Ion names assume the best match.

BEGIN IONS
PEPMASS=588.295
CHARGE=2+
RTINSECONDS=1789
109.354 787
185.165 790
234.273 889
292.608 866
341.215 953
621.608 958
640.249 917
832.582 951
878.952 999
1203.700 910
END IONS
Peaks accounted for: b3 (341.215)
Candidates, best first:
- QVLM[+15.9949]EQQQR (60%)
Measured neutral mass: 1174.575 Da

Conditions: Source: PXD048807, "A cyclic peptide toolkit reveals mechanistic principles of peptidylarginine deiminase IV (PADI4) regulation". The sample under study is from Mus musculus. Recorded for this sample: strain: E14 mouse embryonic stem cells; material: cell lysate; genotype: stable expression of human PADI4; extract: cyclic peptide pull-down. Proteins were cut into peptides with trypsin. MS/MS on Q Exactive, fragmentation by HCD.